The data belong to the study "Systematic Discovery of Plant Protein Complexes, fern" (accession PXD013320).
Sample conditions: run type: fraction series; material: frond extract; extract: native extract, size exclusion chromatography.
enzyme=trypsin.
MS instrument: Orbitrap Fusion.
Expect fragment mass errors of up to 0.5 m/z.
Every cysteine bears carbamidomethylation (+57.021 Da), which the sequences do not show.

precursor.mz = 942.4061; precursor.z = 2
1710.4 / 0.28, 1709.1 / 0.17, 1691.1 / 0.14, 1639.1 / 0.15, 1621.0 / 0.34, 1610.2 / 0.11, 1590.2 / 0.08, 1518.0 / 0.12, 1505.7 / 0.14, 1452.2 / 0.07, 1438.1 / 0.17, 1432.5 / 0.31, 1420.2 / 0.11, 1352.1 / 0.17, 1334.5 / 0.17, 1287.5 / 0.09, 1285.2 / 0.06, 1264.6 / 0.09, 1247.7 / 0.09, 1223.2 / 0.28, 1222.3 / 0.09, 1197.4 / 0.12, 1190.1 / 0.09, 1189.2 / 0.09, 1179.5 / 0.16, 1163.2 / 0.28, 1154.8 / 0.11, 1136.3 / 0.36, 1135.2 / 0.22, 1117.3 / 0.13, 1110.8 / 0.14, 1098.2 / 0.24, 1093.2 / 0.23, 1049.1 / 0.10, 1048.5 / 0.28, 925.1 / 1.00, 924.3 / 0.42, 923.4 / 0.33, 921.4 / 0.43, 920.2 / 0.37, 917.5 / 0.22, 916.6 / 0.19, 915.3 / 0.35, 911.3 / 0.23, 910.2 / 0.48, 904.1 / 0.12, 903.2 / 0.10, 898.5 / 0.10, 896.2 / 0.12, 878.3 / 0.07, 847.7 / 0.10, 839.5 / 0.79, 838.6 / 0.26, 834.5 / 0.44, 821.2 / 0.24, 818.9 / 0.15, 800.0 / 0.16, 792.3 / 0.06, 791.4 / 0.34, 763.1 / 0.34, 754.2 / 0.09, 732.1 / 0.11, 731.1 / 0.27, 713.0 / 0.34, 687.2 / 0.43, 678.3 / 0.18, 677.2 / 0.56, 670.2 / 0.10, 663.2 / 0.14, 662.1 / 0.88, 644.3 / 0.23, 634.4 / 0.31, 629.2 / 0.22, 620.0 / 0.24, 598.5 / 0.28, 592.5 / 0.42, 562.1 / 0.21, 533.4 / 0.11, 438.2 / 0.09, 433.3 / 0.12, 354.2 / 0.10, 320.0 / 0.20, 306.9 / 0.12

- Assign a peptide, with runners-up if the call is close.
  (+42.01)-M(+15.99)EQNTSSQENGSTSVAR 99%

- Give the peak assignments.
  y5 (533.4), y6 (620.0), b5-H2O (644.3), b5 (662.1), b5 iso1 (663.2), y7 (677.2), y7 iso1 (678.3), b6-H2O (731.1), y8 (791.4), y8 iso1 (792.3), y9 (920.2), y10 (1048.5), b9 (1093.2), y11 (1135.2), b10-H2O (1189.2), y12 (1222.3), b12-NH3 (1334.5), b13 (1452.2)

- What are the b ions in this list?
  b5, b9 and b13.

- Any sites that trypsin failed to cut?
  No site was missed.

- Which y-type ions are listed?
  y5, y6, y7, y8, y9, y10, y11 and y12.